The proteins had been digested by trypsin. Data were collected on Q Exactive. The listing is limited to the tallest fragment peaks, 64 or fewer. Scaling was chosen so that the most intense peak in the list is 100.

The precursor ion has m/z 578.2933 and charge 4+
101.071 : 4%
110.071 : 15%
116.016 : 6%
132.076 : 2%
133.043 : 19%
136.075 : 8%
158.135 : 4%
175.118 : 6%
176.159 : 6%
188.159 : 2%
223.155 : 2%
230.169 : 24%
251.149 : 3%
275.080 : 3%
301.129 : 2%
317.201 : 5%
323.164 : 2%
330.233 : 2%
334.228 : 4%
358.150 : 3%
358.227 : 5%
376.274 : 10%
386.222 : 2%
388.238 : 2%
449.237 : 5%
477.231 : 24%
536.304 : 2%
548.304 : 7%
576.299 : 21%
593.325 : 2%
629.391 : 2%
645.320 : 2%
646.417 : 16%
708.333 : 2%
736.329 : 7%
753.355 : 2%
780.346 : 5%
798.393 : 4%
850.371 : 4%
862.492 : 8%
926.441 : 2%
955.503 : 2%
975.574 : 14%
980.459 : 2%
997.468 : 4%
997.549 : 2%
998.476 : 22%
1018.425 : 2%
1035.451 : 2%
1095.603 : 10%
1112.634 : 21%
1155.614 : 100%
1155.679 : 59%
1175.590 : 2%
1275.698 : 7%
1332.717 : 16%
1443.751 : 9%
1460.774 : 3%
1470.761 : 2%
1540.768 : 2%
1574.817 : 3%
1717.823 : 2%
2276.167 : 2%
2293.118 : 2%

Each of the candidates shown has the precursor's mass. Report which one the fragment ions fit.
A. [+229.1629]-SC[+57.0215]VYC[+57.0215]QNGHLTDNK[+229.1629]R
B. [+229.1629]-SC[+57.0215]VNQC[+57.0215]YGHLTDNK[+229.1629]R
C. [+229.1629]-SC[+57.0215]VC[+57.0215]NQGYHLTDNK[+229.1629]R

[+229.1629]-SC[+57.0215]VC[+57.0215]NQGYHLTDNK[+229.1629]R, listed as C. b and y ions with a match: 9 for A, 10 for B and 16 for C.

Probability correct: 0.99
Peak identities: 175.118 is y1 | 646.417 is y3 | 862.492 is y5 | 975.574 is y6 | 1112.634 is y7 | 1275.698 is y8 | 1332.717 is y9 | 1460.774 is y10 | 1574.817 is y11 | 997.468 is y14(2+) | 317.201 is b1 | 477.231 is b2 | 576.299 is b3 | 736.329 is b4 | 850.371 is b5 | 1035.451 is b7 | 629.391 is y3-NH3 | 1095.603 is y7-NH3 | 1443.751 is y10-NH3 | 1717.823 is y12-NH3 | 1018.425 is b7-NH3 | 449.237 is a2 | 548.304 is a3 | 708.333 is a4 | 223.155 is internal HL-CO | 251.149 is internal HL | 275.080 is internal C[+57.0215]N | 301.129 is internal YH | 358.150 is internal GYH | 101.071 is immonium Q | 110.071 is immonium H | 133.043 is immonium C(cam) | 136.075 is immonium Y | 230.169 is intact tag